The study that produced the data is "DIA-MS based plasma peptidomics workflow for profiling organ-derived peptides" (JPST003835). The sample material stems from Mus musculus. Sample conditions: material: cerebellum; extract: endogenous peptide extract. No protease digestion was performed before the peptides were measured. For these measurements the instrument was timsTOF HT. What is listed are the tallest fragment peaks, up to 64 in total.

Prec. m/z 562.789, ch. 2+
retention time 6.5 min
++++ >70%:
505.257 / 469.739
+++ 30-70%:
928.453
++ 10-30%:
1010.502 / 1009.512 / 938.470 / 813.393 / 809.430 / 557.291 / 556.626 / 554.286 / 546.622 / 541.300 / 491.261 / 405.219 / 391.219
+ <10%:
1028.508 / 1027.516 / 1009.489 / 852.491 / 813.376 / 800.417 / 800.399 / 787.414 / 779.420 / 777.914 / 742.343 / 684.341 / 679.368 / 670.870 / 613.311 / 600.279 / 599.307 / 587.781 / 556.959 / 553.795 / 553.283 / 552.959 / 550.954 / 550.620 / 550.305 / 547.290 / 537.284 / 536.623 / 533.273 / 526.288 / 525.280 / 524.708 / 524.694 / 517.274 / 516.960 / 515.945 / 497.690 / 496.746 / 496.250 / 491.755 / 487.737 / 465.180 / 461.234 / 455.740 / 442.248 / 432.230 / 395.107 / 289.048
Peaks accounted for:
* 405.219 = b7++
* 461.234 = b8-NH3++
* 469.739 = b8++
* 496.250 = b9-H2O++
* 496.746 = b9-NH3++
* 505.257 = b9++
* 809.430 = b7+
* 928.453 = y8+
* 938.470 = b8+
* 1009.512 = b9+
* 1010.502 = y9-NH3+
* 1027.516 = y9+
Plausible peptides:
1) PVEQRAQEAP (prob. 99%)
Molecular formula: C47H77N15O17
Calculated monoisotopic mass: 1123.5622 Da
Backbone bonds with an ion: 5 of 9
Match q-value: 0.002
From protein: Cholecystokinin (Cck, P09240)
Residues: 31-40
Organism: Mus musculus
Neutral mass: 1123.563 Da